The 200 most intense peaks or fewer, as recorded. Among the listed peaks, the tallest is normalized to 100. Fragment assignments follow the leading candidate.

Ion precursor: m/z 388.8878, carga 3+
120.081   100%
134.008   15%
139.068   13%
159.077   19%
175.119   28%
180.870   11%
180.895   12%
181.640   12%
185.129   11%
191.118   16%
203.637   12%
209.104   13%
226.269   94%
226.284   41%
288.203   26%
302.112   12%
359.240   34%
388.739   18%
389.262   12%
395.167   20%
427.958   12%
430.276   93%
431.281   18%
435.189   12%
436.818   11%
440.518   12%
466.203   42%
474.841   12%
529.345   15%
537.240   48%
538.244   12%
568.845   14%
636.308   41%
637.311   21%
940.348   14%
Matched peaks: 175.119: y1 +R, 288.203: y2 +L, 359.240: y3 +A, 430.276: y4 +A, 529.345: y5 +V, 395.167: b4, 466.203: b5 +A, 537.240: b6 +A, 636.308: b7 +V, 159.077: a2, 185.129: int AL, 209.104: int AH, 431.281: y4 M+1, 538.244: b6 M+1, 637.311: b7 M+1
Assignment: DAAHAAVVAALR 0.99
Chemical formula: C50H85N17O15 | Monoisotopic mass: 1163.6411 Da | Bonds covered: 8 of 11 | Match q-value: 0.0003 | Source protein: Kinesin motor domain-containing protein (CHLRE_13g588600v5, A0A2K3D0X3) | Observed mass: 1163.642 Da | Order taken from the database: D1-H4

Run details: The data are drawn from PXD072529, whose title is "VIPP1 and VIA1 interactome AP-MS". Species in the dataset: Synechocystis sp. PCC 6803 and Chlamydomonas reinhardtii. The sample: extract: co-immunoprecipitation eluate, in-gel trypsin digest. The digesting enzyme was trypsin. The spectra were recorded with HCD fragmentation.